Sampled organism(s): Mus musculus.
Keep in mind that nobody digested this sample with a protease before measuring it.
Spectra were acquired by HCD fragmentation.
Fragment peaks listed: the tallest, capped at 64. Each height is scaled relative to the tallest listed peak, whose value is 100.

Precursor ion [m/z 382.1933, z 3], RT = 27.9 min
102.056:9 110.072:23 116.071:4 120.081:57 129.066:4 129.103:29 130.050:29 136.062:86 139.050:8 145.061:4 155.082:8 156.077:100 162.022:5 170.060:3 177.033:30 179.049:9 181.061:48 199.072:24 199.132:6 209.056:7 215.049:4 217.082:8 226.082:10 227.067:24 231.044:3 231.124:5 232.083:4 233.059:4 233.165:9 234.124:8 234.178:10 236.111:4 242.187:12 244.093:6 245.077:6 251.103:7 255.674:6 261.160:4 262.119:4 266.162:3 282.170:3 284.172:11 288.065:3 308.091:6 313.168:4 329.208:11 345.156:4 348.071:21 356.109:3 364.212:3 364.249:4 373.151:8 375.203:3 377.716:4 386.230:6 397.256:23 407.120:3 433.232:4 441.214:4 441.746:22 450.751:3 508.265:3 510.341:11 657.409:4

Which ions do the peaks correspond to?
156.077 (y1 +H); 284.172 (y2 +K); 397.256 (y3 +L); 199.132 (y3^2); 510.341 (y4 +I); 255.674 (y4^2); 657.409 (y5 +F); 329.208 (y5^2); 386.230 (y6^2 +N); 450.751 (y7^2 +E); 508.265 (y8^2 +D); 245.077 (b2 +ED); 266.162 (y2-H2O); 377.716 (y6-NH3^2); 441.746 (y7-H2O^2); 227.067 (b2-H2O); 356.109 (b3-H2O); 102.056 (a1); 217.082 (a2); 226.082 (internal EN-H2O); 233.165 (internal FI-CO); 234.124 (internal NF-CO); 242.187 (internal LK); 244.093 (internal EN); 261.160 (internal FI); 262.119 (internal NF); 375.203 (internal NFI); 110.072 (imm(H)); 120.081 (imm(F))

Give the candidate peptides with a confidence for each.
  EDENFILKH (high)

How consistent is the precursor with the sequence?
Theoretical m/z = 382.1926, thus error = +1.8 ppm.

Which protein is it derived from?
Peptidyl-prolyl cis-trans isomerase A (Ppia, P17742), residues 84 to 92.

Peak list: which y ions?
y1, y2, y3, y4, y5, y6, y7 and y8.